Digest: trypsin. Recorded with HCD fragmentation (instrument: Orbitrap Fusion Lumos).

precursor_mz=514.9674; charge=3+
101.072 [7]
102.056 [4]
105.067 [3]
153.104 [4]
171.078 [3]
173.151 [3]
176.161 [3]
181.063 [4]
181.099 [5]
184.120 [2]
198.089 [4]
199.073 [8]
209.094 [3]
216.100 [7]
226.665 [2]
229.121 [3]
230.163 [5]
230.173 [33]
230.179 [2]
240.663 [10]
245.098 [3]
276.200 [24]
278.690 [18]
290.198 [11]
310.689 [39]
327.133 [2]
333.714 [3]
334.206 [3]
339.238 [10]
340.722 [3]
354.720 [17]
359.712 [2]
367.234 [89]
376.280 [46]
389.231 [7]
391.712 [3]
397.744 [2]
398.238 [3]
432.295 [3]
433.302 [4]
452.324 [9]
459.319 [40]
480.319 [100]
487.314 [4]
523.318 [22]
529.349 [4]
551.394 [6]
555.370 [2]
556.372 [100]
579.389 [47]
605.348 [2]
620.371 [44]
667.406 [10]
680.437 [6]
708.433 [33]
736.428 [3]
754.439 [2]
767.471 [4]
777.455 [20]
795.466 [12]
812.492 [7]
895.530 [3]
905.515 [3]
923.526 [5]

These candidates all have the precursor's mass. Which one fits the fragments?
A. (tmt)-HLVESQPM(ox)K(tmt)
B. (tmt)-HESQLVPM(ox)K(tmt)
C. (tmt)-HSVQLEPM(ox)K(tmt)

A
How many b and y ions does each candidate match? 15 for A, 7 for B and 8 for C.

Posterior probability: 99%
Annotated peaks:
101.072  Q immonium
102.056  E immonium
184.120  b1++
198.089  internal SQ-H2O
216.100  internal SQ
229.121  internal VE
230.173  whole tag
240.663  b2++
245.098  internal PM(ox)
278.690  y3-CH4SO++
290.198  b3++
310.689  y3++
339.238  a1
354.720  b4++
367.234  b1
376.280  y1
389.231  b5-H2O++
398.238  b5++
452.324  a2
459.319  y2-CH4SO
480.319  b2
523.318  y2
551.394  a3
556.372  y3-CH4SO
579.389  b3
620.371  y3
680.437  a4
708.433  b4
767.471  a5
777.455  b5-H2O
795.466  b5
895.530  a6
905.515  b6-H2O
923.526  b6